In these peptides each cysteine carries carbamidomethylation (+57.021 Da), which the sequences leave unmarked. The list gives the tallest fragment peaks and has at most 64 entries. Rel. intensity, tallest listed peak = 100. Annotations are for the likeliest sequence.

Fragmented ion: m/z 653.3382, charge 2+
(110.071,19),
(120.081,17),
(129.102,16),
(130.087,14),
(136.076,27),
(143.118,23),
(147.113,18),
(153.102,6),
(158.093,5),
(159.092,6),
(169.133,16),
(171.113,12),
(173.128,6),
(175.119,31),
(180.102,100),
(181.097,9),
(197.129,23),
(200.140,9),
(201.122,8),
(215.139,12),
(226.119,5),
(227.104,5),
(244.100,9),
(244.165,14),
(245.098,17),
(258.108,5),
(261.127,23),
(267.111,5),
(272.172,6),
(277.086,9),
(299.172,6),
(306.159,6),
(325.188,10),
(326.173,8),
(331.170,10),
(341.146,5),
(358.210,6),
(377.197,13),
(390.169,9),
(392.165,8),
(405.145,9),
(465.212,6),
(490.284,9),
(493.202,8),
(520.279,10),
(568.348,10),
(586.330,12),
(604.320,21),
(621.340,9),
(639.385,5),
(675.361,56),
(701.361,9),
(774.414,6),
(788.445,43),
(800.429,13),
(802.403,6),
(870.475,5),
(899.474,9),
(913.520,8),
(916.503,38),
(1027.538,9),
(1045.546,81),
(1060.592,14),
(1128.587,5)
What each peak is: y1 (175.119), y2 (306.159), y3 (377.197), y4 (490.284), y5 (604.320), y6 (675.361), y7 (788.445), y8 (916.503), y9 (1045.546), b2 (261.127), b3 (390.169), y1-NH3 (158.093), y8-NH3 (899.474), y9-H2O (1027.538), y10-CH4SO (1128.587), b2-CH4SO (197.129), b3-CH4SO (326.173), prec-CH4SO++ (621.340), internal LAN (299.172), internal M(+15.99)EQ (405.145)
Proposed peptides: {"LM(+15.99)EQLANIAMR": "low, 50%", "LM(+15.99)EQLANLAMR": "low, 50%"}

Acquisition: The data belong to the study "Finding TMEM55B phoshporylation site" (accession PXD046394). Taxonomy: Homo sapiens. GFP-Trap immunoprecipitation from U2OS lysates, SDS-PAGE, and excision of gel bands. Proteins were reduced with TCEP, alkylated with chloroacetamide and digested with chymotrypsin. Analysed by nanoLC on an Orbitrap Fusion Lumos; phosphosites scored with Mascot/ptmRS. Experimental condition: strain: U2OS; material: cells; genotype: TMEM55B wild type-GFP expression (adenovirus); extract: GFP pull-down, gel band, chymotrypsin digest. Instrument = Orbitrap Fusion Lumos; fragmentation = HCD.